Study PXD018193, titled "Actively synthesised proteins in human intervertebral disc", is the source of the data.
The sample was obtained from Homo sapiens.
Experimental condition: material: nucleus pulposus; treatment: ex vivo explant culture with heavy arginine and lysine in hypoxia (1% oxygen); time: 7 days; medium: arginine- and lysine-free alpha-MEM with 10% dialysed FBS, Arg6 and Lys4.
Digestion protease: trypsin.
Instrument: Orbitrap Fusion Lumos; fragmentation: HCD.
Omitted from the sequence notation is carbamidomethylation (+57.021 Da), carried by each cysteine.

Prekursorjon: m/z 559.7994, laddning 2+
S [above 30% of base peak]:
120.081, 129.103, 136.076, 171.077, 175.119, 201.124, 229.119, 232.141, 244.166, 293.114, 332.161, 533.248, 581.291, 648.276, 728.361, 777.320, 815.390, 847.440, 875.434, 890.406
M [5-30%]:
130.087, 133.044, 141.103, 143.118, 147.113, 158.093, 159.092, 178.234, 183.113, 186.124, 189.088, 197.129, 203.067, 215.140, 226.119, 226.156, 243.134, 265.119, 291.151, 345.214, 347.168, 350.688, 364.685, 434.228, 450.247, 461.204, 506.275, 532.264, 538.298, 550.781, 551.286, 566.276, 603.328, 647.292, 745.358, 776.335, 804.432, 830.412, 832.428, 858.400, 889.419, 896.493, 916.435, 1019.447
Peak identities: immonium F (120.081), y1-H2O (129.103), y1-NH3 (130.087), y1 (147.113), y2-H2O (226.156), y2 (244.166), b4++ (291.151), b5++ (364.685), b3 (434.228), y4 (538.298), precursor-NH3++ (551.286), b4 (581.291), b5 (728.361), a6 (847.440), b6-NH3 (858.400), b6 (875.434)
Ranked matches: {"[Carbamyl]-RPHFFFPK": "uncertain"}
Neutral mass: 1117.584 Da